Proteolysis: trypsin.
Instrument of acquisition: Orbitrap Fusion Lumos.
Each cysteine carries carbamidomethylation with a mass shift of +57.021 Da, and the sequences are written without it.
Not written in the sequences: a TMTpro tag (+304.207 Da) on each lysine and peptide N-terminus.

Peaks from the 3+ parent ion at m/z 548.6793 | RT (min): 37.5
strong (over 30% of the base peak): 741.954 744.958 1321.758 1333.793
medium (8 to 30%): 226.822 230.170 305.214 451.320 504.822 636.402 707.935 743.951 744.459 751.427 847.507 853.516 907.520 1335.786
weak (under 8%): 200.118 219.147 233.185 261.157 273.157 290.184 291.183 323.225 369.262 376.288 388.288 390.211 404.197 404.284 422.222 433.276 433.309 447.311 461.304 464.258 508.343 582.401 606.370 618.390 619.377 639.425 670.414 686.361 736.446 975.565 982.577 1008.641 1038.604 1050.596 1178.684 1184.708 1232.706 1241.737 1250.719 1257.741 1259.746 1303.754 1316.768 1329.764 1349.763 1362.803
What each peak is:
m/z 305.214: tag ion
m/z 447.311: b3(2+)
m/z 504.822: b4(2+)
m/z 618.390: y3-H2O
m/z 619.377: y3-NH3
m/z 636.402: y3
m/z 751.427: y4
m/z 1008.641: b4
Hits:
1) GKVDNKA: 70%
Measured neutral mass: 1643.016 Da